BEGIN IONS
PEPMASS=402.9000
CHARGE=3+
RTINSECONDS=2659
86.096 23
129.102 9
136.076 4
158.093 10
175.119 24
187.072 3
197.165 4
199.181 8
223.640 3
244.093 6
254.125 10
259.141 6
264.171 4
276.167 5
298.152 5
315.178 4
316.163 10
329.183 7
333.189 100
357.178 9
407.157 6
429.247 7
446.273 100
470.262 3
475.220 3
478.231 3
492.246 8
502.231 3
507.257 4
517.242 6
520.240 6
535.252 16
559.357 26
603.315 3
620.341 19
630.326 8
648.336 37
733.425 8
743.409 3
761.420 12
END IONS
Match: KYGEGLLLGTR
How sure: firm, 99%
Elemental formula: C54H91N15O16
Theoretical neutral mass: 1205.6768 Da
Explained intensity: 87%
Bond coverage: 7 of 10
From protein: Long chain acyl-CoA synthetase 9 (KIW84_061175, A0A9D5A3T3)
Stretches of unproven order: K1-E4
Fragment ions:
86.096: Imm-L/I
136.076: Imm-Y
158.093: y1-17
175.119: y1
187.072: internal-GE
223.640: y4^2
244.093: internal-GEG
259.141: y2-17
264.171: a2
276.167: y2
315.178: y3-18
316.163: y3-17
333.189: y3
357.178: internal-GEGL
407.157: internal-YGEG
429.247: y4-17
446.273: y4
478.231: b4
507.257: a5
517.242: b5-18
535.252: b5
559.357: y5
620.341: a6
630.326: b6-18
648.336: b6
733.425: a7
743.409: b7-18
761.420: b7

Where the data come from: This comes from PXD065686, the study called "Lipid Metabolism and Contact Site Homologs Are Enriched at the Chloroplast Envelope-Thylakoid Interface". Sample source (organism): Lathyrus oleraceus. The sample: material: chloroplast membrane fraction; extract: sucrose gradient membrane fraction, in-gel tryptic digest. Enzyme used for proteolysis: trypsin. Source instrument: Orbitrap Eclipse.